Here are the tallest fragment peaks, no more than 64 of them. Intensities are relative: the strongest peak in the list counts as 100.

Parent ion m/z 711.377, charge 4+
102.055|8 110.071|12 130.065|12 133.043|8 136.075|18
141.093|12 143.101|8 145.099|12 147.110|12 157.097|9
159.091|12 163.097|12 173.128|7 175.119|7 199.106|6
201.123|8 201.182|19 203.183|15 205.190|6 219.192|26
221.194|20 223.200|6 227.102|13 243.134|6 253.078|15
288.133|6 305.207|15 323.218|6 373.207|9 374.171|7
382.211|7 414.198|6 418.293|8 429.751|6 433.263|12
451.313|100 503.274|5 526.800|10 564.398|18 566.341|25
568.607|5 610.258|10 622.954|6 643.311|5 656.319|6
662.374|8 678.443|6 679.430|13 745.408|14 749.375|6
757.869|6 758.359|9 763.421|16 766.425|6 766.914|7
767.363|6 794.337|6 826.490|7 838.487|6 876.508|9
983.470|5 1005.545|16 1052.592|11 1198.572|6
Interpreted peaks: 451.313 is y1, 564.398 is y2, 678.443 is y3, 838.487 is y4, 1198.572 is y7, 433.263 is b1, 662.374 is b4, 763.421 is b5, 876.508 is b6, 1005.545 is b7, 745.408 is b5-H2O, 414.198 is internal LDAN, 102.055 is imm. E, 133.043 is imm. C(cam)
Proposed sequence: (+304.21)-QGTATIELDANLIEC(+57.02)AC(+57.02)NIK(+304.21) [0.99]
Matched intensity: 32%
Bonds covered: 10 of 19
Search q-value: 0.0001
Measured neutral mass: 2841.479 Da
Termini: one end was not made by the enzyme
Residues whose order the peaks leave open: G2-A4, L8-I13, E14-A16

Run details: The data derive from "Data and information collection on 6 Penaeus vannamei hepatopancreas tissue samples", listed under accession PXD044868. Material from Penaeus vannamei was analysed. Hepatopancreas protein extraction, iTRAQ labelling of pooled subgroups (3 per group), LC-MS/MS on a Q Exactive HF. Sample conditions: material: hepatopancreas; treatment: white spot syndrome virus infection; time: 12 h post infection. The protease used was trypsin. Instrument used: Q Exactive HF.